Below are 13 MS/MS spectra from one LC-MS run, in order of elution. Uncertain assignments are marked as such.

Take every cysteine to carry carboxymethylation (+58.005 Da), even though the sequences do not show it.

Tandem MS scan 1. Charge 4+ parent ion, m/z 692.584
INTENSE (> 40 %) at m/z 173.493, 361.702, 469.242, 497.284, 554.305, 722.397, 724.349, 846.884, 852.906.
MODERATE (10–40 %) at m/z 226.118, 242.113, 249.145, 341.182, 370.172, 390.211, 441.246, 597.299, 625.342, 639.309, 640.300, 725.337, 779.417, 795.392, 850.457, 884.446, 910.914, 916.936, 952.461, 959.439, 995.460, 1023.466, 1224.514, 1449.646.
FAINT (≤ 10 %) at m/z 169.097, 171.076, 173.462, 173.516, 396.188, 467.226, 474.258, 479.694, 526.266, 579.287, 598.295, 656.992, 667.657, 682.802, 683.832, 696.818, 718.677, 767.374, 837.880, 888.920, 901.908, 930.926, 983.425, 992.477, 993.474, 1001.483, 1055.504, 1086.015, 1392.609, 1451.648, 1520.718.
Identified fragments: none
First choice: unidentified

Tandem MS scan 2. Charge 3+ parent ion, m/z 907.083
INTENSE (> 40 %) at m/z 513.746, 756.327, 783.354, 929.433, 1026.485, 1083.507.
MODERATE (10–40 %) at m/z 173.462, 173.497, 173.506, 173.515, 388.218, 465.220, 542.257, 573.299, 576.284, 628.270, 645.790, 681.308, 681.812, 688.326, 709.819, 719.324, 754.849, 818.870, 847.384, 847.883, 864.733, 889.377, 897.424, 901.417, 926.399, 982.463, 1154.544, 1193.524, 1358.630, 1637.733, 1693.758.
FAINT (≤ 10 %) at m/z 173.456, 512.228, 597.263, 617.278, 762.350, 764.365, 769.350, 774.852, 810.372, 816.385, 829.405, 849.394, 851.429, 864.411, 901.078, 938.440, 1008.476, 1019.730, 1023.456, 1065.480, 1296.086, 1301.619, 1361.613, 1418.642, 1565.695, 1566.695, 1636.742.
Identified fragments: none
First choice: unknown

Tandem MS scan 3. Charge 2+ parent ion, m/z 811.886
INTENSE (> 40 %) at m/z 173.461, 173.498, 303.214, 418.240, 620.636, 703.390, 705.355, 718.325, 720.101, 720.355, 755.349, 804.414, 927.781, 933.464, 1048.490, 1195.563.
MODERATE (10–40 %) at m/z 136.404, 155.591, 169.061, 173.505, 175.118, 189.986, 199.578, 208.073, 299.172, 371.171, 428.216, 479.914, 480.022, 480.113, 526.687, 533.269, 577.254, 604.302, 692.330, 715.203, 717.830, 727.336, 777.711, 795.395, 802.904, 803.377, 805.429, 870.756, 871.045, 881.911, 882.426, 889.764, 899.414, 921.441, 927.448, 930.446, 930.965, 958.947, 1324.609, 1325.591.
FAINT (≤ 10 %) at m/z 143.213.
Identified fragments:
| m/z | ion |
|---|---|
| 303.214 | y2 +RK |
| 418.240 | y3 +D |
| 533.269 | y4 +D |
| 604.302 | y5 +A |
| 705.355 | y6 +T |
| 804.414 | y7 +V |
| 933.464 | y8 +E |
| 1048.490 | y9 +D |
| 1195.563 | y10 +F |
| 1324.609 | y11 +E |
| 755.349 | y13++ +GQ |
| 299.172 | b3 +LGQ |
| 428.216 | b4 +E |
| 717.830 | y12-H2O++ |
| 718.325 | y12-NH3++ |
| 803.377 | parent-NH3++ |
First choice: LGQEFDEVTADDRK, probability 0.99
Bonds covered: 11 of 13

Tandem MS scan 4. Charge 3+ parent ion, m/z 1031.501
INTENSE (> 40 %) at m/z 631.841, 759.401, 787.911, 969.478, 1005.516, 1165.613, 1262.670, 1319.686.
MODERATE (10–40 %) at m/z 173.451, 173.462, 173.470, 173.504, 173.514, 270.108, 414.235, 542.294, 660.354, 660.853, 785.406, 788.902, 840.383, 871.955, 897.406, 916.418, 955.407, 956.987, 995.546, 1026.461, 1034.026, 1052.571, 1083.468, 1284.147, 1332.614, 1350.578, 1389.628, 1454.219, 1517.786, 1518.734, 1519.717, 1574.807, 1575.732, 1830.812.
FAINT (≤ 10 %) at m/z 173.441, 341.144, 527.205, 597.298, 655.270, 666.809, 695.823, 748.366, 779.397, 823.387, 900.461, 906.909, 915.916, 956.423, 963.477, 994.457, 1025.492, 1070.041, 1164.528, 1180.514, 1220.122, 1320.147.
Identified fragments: none
First choice: no confident match

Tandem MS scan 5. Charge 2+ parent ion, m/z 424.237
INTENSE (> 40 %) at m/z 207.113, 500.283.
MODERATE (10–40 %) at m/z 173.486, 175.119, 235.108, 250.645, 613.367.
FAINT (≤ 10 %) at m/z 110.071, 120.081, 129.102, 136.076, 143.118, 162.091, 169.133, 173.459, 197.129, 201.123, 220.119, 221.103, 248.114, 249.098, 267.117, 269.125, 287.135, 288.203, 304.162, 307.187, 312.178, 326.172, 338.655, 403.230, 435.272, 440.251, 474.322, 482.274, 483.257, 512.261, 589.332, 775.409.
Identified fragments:
| m/z | ion |
|---|---|
| 175.119 | y1 +R |
| 304.162 | y2 +E |
| 403.230 | y3 +V |
| 500.283 | y4 +P |
| 250.645 | y4++ |
| 613.367 | y5 +I |
| 307.187 | y5++ |
| 235.108 | b2 +SF |
| 287.135 | y2-NH3 |
| 482.274 | y4-H2O |
| 483.257 | y4-NH3 |
| 207.113 | a2 |
| 169.133 | int. PV-CO |
| 197.129 | int. PV |
| 326.172 | int. PVE |
| 120.081 | immonium F |
First choice: SFIPVER, probability 0.80

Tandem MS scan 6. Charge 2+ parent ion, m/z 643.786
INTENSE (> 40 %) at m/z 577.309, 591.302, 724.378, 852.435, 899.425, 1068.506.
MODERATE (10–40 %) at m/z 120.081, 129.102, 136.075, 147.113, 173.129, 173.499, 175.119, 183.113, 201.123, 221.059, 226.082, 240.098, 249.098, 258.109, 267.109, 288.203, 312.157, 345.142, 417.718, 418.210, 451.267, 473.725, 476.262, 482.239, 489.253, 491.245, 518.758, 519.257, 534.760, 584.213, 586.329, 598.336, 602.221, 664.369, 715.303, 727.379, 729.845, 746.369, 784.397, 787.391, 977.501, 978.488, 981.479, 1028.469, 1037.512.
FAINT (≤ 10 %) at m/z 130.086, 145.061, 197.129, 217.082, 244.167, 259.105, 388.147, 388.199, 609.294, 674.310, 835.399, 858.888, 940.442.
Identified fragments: none
First choice: none found

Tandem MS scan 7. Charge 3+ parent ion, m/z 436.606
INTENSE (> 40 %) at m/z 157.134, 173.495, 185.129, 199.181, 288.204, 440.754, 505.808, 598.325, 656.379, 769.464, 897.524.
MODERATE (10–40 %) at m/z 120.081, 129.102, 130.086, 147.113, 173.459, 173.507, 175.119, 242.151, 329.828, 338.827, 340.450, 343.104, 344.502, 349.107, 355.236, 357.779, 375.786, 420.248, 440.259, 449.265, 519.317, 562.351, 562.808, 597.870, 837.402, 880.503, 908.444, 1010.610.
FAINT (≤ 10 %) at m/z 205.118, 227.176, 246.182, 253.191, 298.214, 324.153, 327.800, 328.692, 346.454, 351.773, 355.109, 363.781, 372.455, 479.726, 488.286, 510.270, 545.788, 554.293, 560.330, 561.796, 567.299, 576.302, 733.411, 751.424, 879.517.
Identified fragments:
| m/z | ion |
|---|---|
| 147.113 | y1 +K |
| 246.182 | y2 +V |
| 420.248 | y4 +SS |
| 519.317 | y5 +V |
| 656.379 | y6 +H |
| 328.692 | y6++ |
| 769.464 | y7 +L |
| 897.524 | y8 +Q |
| 449.265 | y8++ |
| 1010.610 | y9 +I |
| 505.808 | y9++ |
| 562.351 | y10++ +L |
| 597.870 | y11++ +A |
| 185.129 | b2 +LA |
| 298.214 | b3 +L |
| 129.102 | y1-H2O |
| 130.086 | y1-NH3 |
| 879.517 | y8-H2O |
| 880.503 | y8-NH3 |
| 440.259 | y8-H2O++ |
| 440.754 | y8-NH3++ |
| 157.134 | a2 |
| 199.181 | int. LI-CO |
| 227.176 | int. LI |
| 242.151 | int. IQ |
| 355.236 | int. LIQ |
First choice: LALIQLHVSSVK, probability 0.99
Bonds covered: 10 of 11

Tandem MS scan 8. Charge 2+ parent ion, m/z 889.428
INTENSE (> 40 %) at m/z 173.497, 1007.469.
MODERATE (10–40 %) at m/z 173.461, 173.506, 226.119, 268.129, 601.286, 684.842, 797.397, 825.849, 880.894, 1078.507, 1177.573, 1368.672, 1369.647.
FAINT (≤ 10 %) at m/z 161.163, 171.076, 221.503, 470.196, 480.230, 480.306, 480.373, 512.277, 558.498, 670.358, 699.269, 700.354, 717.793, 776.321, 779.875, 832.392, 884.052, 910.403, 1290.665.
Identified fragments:
| m/z | ion |
|---|---|
| 1007.469 | y9 |
| 1078.507 | y10 +A |
| 1177.573 | y11 +V |
| 1290.665 | y12 +I |
| 601.286 | b6 |
| 700.354 | b7 +V |
| 470.196 | b5-H2O |
| 226.119 | int. APG |
First choice: EVSDGIVAPGYDDEALK, probability 0.90
Bonds covered: 4 of 16

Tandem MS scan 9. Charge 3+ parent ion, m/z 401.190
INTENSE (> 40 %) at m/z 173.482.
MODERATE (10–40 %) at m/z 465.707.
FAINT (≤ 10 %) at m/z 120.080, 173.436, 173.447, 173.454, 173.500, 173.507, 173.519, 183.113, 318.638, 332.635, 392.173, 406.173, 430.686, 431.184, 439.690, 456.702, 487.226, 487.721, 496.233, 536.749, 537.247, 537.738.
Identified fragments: none
First choice: SEETLDEGPPK, probability 0.60

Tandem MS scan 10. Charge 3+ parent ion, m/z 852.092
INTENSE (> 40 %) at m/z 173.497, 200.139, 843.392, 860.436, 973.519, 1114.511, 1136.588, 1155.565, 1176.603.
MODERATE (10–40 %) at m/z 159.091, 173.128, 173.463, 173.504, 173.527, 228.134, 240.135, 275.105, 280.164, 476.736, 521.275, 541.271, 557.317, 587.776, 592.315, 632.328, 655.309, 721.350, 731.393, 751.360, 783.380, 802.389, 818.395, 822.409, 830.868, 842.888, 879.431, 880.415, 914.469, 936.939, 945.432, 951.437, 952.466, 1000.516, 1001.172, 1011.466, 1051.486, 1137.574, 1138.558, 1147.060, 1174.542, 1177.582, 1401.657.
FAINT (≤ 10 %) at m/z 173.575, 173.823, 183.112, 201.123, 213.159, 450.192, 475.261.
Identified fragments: none
First choice: no peptide assigned

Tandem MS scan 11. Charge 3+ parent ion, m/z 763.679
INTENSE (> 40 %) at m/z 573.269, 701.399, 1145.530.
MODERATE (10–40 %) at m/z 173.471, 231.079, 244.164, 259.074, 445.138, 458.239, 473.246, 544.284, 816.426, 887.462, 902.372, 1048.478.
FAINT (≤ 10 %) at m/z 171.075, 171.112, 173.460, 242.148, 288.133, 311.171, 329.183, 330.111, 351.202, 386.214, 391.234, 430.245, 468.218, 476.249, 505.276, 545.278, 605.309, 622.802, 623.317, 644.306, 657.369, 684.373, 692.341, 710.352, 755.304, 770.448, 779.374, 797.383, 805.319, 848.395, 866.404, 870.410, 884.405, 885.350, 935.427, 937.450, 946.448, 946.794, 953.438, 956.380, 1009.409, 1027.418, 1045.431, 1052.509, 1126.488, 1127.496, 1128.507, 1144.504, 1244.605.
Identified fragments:
| m/z | ion |
|---|---|
| 244.164 | y2 +PK |
| 391.234 | y3 +F |
| 505.276 | y4 +N |
| 701.399 | y6 +PV |
| 351.202 | y6++ |
| 816.426 | y7 +D |
| 887.462 | y8 +A |
| 1048.478 | y9 +C |
| 1145.530 | y10 +P |
| 573.269 | y10++ |
| 1244.605 | y11 +V |
| 622.802 | y11++ |
| 171.112 | b2 +AV |
| 242.148 | b3 +A |
| 329.183 | b4 +S |
| 476.249 | b5 +F |
| 623.317 | b6 +F |
| 710.352 | b7 +S |
| 797.383 | b8 +S |
| 1045.431 | b10 +SC |
| 1144.504 | b11 +V |
| 684.373 | y6-NH3 |
| 1128.507 | y10-NH3 |
| 311.171 | b4-H2O |
| 458.239 | b5-H2O |
| 605.309 | b6-H2O |
| 692.341 | b7-H2O |
| 779.374 | b8-H2O |
| 866.404 | b9-H2O |
| 1027.418 | b10-H2O |
| 1126.488 | b11-H2O |
| 231.079 | int. PC-CO |
| 259.074 | int. PC |
| 330.111 | int. PCA |
| 445.138 | int. PCAD |
| 1127.496 | b11-H2O isotope |
First choice: AVASFFSSSCVPCADPVNFPK, probability 0.99
Bonds covered: 16 of 20

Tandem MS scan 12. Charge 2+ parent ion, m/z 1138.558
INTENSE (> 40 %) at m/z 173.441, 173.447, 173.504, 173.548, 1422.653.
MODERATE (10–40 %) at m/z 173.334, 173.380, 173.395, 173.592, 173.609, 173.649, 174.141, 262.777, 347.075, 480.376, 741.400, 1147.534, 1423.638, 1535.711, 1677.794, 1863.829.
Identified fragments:
| m/z | ion |
|---|---|
| 1147.534 | y11 |
| 1422.653 | y14 +STS |
| 1535.711 | y15 +I |
| 1677.794 | y17 +AA |
| 741.400 | b7 |
First choice: GLEWLAAISTSGGSTYYADSVK, probability 0.60

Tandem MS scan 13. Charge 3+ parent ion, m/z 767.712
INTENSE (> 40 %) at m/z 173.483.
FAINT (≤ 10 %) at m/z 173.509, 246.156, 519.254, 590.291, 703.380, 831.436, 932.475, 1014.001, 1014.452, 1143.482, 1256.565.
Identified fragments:
| m/z | ion |
|---|---|
| 246.156 | y2 +AR |
| 519.254 | y5 +SAD |
| 590.291 | y6 +A |
| 703.380 | y7 +L |
| 831.436 | y8 +Q |
| 932.475 | y9 +T |
| 1014.452 | b9 |
| 1143.482 | b10 +E |
| 1256.565 | b11 +I |
First choice: FPEDGPELEEILTQLASADAR, probability 0.90
Bonds covered: 9 of 20

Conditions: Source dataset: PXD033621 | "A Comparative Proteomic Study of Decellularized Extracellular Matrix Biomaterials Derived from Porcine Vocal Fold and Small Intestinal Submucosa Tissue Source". The specimen is from Sus scrofa. The study compares the proteomes of decellularized extracellular matrix (dECM) biomaterials from two porcine tissue sources. Native vocal fold tissue, vocal fold dECM, and a commercial small intestinal submucosa dECM were each analysed in six runs. Recorded for this sample: material: vocal fold; treatment: native (not decellularized). Digestion was done with trypsin. Tandem mass spectra were obtained on Orbitrap Fusion.